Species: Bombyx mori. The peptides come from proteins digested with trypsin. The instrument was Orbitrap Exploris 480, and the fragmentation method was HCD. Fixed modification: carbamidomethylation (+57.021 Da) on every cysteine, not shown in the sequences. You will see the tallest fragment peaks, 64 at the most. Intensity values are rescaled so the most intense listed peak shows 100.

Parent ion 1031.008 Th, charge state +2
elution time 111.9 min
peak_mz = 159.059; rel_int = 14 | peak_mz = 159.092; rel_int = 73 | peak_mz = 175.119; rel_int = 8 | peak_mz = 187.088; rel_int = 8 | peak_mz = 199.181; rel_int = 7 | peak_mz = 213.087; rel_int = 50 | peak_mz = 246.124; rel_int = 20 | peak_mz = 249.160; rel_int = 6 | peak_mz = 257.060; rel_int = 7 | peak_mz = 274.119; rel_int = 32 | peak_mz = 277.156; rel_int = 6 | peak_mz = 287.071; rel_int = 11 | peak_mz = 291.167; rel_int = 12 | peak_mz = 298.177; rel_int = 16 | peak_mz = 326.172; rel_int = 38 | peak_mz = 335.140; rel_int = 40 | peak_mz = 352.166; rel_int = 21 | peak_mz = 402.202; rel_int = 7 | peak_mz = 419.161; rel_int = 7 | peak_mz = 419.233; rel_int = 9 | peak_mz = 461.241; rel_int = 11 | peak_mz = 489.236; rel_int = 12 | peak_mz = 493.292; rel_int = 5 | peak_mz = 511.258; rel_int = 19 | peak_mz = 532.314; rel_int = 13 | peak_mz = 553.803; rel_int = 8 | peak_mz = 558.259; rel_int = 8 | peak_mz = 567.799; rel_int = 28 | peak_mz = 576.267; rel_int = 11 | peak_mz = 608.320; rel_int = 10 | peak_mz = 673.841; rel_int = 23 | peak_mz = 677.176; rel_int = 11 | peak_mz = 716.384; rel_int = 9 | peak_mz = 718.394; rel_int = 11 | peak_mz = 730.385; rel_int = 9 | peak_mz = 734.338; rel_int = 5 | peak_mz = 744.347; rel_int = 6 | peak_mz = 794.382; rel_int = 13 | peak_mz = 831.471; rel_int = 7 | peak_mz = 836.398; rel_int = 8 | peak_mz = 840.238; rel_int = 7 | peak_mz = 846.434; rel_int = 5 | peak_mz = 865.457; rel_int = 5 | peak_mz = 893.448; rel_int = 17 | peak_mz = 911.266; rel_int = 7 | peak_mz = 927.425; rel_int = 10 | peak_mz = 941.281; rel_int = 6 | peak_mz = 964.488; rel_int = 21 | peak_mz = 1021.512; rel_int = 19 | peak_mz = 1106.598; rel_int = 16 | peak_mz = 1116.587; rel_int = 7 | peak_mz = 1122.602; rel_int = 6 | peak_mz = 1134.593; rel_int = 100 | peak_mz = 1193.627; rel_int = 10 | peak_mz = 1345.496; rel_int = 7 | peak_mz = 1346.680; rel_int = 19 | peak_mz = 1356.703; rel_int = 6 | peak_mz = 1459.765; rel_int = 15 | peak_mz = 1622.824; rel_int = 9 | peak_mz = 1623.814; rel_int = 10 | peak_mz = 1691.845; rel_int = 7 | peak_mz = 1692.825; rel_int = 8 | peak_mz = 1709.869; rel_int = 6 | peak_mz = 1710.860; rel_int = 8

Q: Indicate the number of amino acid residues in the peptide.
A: The peptide is 19 residues long.

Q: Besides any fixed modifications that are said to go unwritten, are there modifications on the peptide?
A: No modification to report.

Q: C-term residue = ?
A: Phenylalanine, F.

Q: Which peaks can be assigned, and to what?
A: 352.166 -> y2 +WF; 927.425 -> y7; 493.292 -> b5; 608.320 -> b6 +D; 794.382 -> b8 +GE; 893.448 -> b9 +V; 964.488 -> b10 +A; 1021.512 -> b11 +G; 511.258 -> b11^2; 1134.593 -> b12 +L; 567.799 -> b12^2; 1346.680 -> b14 +PD; 673.841 -> b14^2; 1459.765 -> b15 +I; 730.385 -> b15^2; 1622.824 -> b16 +Y; 1709.869 -> b17 +S; 1116.587 -> b12-H2O; 1691.845 -> b17-H2O; 1692.825 -> b17-NH3; 846.434 -> b17-H2O^2; 865.457 -> a9; 1106.598 -> a12; 213.087 -> internal-PD; 246.124 -> internal-SW-CO; 249.160 -> internal-IY-CO; 274.119 -> internal-SW; 277.156 -> internal-IY; 326.172 -> internal-LPD; 489.236 -> internal-PDIY; 576.267 -> internal-PDIYS; 159.092 -> imm. W; 1623.814 -> b16 isotope; 1710.860 -> b17 isotope

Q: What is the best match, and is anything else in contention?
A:
1) KAVGHDGEVAGLPDIYSWF (prob. 99%)

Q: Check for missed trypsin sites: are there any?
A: Cleavage did not occur after K1; the total is 1.